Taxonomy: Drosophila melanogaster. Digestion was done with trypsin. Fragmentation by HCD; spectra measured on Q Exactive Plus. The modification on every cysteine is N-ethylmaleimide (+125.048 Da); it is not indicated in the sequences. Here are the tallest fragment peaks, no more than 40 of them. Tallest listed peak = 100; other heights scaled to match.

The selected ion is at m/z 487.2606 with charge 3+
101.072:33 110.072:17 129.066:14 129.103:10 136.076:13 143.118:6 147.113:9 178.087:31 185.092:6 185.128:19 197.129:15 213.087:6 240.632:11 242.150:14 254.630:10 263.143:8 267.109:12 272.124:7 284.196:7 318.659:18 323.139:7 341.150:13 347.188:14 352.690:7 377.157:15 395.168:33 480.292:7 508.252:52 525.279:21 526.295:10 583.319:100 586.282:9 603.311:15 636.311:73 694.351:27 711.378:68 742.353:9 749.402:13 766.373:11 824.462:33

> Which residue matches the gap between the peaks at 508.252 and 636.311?
Delta = 128.059; match: glutamine (Q) (residue mass 128.059).

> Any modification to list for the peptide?
Yes; a heavy SILAC label on R12.

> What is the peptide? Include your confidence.
HEQLQIQGNQVR(+10.01)
How sure: secure

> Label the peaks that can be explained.
583.319	y5
636.311	b5
711.378	y6
508.252	b4
395.168	b3
824.462	y7
101.072	immonium Q
694.351	y6-NH3
185.128	y1
318.659	b5 2+
110.072	immonium H
377.157	b3-H2O
242.150	internal-QL
749.402	b6
267.109	b2
254.630	b4 2+
526.295	y4
284.196	y2

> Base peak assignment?
For m/z 583.319, the assignment is y5: the last 5 residues (GNQVR), charge 1+.